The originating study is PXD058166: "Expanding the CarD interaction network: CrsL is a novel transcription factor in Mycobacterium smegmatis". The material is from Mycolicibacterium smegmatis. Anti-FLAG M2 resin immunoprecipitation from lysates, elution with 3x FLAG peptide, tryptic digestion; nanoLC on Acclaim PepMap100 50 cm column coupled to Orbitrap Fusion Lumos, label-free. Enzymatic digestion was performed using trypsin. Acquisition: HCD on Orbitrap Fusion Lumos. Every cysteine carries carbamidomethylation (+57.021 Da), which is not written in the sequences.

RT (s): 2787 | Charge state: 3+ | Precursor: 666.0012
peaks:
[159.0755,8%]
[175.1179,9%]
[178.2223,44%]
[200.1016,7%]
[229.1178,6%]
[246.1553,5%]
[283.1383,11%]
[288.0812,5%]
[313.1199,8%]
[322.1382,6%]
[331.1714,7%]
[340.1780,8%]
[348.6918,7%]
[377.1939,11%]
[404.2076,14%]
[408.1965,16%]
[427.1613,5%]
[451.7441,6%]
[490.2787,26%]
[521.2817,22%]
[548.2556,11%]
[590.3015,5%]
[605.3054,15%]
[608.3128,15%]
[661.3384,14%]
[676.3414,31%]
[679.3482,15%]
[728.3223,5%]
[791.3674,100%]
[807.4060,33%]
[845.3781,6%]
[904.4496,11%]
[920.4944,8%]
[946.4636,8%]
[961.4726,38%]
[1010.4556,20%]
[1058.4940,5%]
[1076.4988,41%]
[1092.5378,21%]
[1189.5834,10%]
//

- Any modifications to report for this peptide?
  No.

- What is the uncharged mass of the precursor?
  1994.982 Da, obtained as 3 × (m/z − 1.00728).

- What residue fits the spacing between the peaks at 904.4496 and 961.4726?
  Observed 57.0230, residue mass 57.0215, matched to glycine (G).

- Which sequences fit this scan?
  GAHAAISAQLDGIDADLMAR
Certainty: 99%

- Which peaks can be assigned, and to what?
  y1: 175.12
y2: 246.16
y3: 377.19
y4: 490.28
y5: 605.31
y6: 676.34
y7: 791.37
y8: 904.45
y9: 961.47
y10: 1076.50
y11: 1189.58
b5: 408.20
b6: 521.28
b7: 608.31
b8: 679.35
b8++: 340.18
b9: 807.41
b9++: 404.21
b10: 920.49
b12: 1092.54
y10-H2O: 1058.49
b7-H2O: 590.30
b8-H2O: 661.34
b8-H2O++: 331.17
b10-H2O++: 451.74
int(SA): 159.08
int(AQ): 200.10
int(LD): 229.12